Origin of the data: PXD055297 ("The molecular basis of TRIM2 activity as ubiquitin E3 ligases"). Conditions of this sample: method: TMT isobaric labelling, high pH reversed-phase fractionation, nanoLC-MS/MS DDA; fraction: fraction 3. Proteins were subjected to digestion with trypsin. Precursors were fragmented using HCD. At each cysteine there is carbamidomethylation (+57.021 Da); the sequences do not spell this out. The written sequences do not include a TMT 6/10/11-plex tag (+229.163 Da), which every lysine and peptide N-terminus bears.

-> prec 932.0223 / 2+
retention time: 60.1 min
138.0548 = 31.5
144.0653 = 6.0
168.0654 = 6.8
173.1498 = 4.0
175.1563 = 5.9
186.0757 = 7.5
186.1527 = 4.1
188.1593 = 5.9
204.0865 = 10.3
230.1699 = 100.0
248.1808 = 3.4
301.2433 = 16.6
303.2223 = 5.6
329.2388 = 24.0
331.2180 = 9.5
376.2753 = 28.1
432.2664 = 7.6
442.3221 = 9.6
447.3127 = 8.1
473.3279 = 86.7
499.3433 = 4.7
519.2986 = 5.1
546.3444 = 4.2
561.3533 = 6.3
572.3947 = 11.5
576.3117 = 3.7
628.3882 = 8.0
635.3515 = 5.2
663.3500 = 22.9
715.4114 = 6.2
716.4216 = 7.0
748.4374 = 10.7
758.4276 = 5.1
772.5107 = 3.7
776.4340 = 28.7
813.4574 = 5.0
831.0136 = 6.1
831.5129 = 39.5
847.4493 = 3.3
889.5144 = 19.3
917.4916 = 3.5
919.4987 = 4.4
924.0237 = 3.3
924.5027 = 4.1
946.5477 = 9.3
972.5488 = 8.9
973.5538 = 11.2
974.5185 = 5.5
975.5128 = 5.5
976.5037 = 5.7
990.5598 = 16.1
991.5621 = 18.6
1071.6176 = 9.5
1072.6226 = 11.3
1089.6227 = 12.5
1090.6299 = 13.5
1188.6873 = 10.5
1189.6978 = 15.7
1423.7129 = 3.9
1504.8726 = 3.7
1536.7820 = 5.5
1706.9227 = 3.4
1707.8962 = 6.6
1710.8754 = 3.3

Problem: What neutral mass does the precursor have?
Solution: The calculation (m/z − 1.00728) × 2 returns 1862.030 Da.

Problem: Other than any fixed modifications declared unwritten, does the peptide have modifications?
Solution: No, none to report.

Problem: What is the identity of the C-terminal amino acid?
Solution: That is lysine (K).

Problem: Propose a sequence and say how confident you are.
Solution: VLGESMAGISQNAK - near certain, 99%

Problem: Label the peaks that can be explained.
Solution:
| m/z | ion |
|---|---|
| 230.1699 | whole tag |
| 301.2433 | a1 |
| 329.2388 | b1 |
| 376.2753 | y1 |
| 442.3221 | b2 |
| 447.3127 | y2 |
| 499.3433 | b3 |
| 561.3533 | y3 |
| 628.3882 | b4 |
| 715.4114 | b5 |
| 758.4276 | y5-H2O |
| 776.4340 | y5 |
| 889.5144 | y6 |
| 917.4916 | b7 |
| 946.5477 | y7 |
| 974.5185 | b8 |

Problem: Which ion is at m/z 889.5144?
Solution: m/z 889.5144 = y6; the last 6 residues (ISQNAK), charge 1+.

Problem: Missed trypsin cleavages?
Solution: Missed cleavages: none.

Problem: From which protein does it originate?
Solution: Talin-2 (TLN2, Q9Y4G6, Homo sapiens), residues 1404 to 1417; it is shared, with other genes numbering 1.

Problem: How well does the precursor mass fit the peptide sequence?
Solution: The calculated m/z comes out at 932.0241, for an error of -2.0 ppm.